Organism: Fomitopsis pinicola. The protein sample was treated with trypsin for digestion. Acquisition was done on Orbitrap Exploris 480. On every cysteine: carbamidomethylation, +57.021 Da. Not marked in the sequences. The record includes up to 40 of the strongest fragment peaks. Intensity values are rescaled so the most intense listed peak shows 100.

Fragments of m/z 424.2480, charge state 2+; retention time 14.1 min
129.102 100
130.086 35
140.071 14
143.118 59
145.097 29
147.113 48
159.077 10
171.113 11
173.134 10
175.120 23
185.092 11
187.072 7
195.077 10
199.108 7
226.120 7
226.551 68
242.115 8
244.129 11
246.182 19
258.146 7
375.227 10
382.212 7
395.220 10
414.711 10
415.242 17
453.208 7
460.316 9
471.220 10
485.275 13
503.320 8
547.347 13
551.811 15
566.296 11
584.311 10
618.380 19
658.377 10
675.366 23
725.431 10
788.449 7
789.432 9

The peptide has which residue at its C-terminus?
Lysine [K].

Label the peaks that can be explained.
129.102 [y1-H2O]; 130.086 [y1-NH3]; 147.113 [y1]; 246.182 [y2]; 415.242 [prec-H2O 2+]; 460.316 [y4]; 471.220 [b5-H2O]; 547.347 [y5]; 584.311 [b6-H2O]; 618.380 [y6]

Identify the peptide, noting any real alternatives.
QTASTIVK
How sure: 0.99
Another precursor seems to contribute: AVKDALGDKVEK (3+), giving 171.113 [b2]; 375.227 [y3]; 485.275 [b5]; 503.320 [y4]; 675.366 [y6]; 788.449 [y7]